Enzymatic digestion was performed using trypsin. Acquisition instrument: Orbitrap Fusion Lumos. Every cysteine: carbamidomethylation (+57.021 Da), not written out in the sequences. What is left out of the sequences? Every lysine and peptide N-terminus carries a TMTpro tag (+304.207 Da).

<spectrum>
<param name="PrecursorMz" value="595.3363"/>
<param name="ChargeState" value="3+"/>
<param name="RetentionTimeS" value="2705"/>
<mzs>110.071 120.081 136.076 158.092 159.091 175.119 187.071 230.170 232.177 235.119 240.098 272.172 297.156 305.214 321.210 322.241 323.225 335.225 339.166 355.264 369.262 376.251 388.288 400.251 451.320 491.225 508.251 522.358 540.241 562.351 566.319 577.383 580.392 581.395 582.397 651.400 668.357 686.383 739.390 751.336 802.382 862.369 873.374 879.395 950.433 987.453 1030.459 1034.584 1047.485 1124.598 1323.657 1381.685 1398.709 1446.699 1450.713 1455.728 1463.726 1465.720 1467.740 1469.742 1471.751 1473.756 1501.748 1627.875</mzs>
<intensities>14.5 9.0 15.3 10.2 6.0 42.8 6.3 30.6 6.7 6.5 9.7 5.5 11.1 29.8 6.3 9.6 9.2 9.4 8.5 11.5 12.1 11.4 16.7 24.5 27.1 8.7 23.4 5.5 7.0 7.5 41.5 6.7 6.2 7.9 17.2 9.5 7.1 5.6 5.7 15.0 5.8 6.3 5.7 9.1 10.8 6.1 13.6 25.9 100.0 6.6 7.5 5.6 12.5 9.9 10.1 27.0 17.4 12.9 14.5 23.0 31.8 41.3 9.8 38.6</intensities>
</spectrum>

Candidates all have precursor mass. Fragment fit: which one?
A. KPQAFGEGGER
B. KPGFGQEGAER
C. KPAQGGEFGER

The answer is C, KPAQGGEFGER. Count of matched b and y ions: 5 for A, 4 for B and 7 for C.

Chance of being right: 99%
Peak identities:
120.081 imm(F)
158.092 y1-NH3
175.119 y1
297.156 int(PAQ)
305.214 tag ion
369.262 b1++
491.225 y4-NH3
508.251 y4
540.241 int(PAQGGE)
751.336 y7
862.369 y8-NH3
879.395 y8
950.433 y9
1030.459 y10-NH3
1047.485 y10